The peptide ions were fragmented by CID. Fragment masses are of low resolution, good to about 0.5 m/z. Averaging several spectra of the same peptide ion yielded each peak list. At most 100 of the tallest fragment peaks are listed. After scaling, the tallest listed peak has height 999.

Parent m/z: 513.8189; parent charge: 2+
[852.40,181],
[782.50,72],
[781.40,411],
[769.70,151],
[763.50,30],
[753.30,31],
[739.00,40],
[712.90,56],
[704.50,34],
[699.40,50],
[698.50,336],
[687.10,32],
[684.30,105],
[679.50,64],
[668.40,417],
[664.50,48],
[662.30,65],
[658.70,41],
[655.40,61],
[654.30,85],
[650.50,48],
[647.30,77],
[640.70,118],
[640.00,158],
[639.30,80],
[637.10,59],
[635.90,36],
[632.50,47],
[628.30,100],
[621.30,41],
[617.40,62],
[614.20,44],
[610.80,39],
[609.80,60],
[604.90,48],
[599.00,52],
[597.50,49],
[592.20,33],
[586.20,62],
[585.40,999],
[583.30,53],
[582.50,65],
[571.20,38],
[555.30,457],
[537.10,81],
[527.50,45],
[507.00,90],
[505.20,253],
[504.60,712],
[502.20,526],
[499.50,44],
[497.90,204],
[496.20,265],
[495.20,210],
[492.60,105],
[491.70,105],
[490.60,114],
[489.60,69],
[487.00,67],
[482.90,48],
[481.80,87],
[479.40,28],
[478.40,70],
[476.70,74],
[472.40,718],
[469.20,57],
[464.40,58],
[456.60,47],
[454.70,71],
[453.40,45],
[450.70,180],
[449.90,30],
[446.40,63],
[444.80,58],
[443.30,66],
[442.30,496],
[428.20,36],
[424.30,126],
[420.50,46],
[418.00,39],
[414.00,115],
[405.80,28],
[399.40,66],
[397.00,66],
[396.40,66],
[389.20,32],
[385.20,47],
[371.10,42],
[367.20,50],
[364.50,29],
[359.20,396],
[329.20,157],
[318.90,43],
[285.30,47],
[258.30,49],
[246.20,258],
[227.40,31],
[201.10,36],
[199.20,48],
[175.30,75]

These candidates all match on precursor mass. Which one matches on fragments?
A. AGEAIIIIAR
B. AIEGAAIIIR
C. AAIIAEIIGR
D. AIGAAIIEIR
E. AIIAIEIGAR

The answer is A.

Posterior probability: 99%
Fragment annotation: 246.20 y2, 329.20 b4, 359.20 y3, 424.30 b5-H2O, 442.30 b5, 443.30 b5 13C, 472.40 y4, 504.60 precursor-H2O++, 555.30 b6, 585.40 y5, 668.40 b7, 698.50 y6, 699.40 y6 13C, 763.50 b8-H2O, 781.40 b8, 782.50 b8 13C, 852.40 b9